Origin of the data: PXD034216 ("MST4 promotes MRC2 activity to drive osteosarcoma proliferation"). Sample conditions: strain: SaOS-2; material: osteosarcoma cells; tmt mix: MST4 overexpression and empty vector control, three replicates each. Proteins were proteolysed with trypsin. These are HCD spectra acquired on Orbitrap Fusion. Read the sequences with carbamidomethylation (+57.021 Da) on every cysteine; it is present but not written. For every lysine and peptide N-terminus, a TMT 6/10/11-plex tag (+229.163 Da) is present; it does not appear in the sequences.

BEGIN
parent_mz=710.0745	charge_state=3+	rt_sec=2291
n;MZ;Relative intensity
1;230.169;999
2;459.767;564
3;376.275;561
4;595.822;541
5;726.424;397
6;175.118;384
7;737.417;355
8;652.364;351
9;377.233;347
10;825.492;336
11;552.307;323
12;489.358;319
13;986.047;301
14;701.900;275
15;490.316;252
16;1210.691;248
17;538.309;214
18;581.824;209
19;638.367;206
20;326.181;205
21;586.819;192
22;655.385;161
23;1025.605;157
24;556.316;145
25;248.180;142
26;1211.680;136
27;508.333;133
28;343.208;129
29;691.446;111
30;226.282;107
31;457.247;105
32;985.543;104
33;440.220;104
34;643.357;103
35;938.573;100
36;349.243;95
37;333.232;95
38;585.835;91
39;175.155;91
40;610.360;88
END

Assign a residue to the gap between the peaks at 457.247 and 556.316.
Taking the difference yields 99.069, in agreement with valine (V), residue mass 99.068.

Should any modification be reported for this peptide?
No, there is none to report.

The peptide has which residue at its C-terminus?
Arginine, R.

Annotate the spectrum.
ion	m/z
y1 +R	175.118
y3 +PA	343.208
y4 +N	457.247
y5 +V	556.316
y6 +V	655.385
y7 +A	726.424
y8 +V	825.492
y9 +I	938.573
y10 +S	1025.605
y12 +GQ	1210.691
b4++	459.767
b6++ +GQ	552.307
b7++ +S	595.822
b8++ +I	652.364
b9++ +V	701.900
b10++ +A	737.417
y3-NH3	326.181
y4-NH3	440.220
b7-H2O++	586.819
b8-H2O++	643.357
cleaved tag	230.169

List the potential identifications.
1) SKEDGQSIVAVVNPAR - 99%

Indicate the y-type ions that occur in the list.
y1, y3, y4, y5, y6, y7, y8, y9, y10 and y12.

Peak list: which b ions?
b4, b6, b7, b8, b9 and b10.

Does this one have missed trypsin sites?
1 altogether: after K2.